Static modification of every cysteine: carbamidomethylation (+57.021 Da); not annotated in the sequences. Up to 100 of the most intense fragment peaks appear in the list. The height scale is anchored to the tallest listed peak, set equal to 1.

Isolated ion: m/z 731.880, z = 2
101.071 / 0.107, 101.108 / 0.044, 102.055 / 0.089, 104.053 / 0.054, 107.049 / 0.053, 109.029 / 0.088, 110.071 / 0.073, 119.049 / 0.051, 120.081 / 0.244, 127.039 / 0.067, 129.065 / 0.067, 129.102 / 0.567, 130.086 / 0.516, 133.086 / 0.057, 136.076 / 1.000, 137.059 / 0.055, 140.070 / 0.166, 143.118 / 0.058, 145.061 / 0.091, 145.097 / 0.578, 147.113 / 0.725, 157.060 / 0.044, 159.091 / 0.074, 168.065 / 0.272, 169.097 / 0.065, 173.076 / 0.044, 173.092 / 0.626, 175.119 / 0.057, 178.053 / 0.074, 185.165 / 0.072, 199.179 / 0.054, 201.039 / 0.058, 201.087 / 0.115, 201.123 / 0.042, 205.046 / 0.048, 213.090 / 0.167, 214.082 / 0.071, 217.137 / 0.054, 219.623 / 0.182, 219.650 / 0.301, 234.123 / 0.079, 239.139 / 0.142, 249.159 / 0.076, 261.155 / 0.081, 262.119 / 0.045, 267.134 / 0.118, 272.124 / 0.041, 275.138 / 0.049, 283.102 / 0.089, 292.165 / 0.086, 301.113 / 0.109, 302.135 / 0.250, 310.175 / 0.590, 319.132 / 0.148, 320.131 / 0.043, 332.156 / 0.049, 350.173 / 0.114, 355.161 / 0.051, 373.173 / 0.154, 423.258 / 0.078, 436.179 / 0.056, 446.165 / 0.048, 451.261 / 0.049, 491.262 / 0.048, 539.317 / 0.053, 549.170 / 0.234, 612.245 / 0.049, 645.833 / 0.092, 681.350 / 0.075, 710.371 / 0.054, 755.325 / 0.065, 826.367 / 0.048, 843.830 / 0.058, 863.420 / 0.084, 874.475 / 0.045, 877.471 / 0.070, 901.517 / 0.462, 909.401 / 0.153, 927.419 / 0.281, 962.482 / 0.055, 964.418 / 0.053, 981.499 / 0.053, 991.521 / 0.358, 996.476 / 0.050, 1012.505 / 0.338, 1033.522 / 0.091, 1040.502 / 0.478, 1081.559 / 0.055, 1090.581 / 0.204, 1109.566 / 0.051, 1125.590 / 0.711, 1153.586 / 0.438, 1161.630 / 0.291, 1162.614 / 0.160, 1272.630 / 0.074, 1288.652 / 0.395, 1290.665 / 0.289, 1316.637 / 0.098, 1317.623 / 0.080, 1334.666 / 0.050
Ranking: unknown

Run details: The peptides come from proteins digested with trypsin. MS2 spectra: HCD, acquired on Q Exactive HF.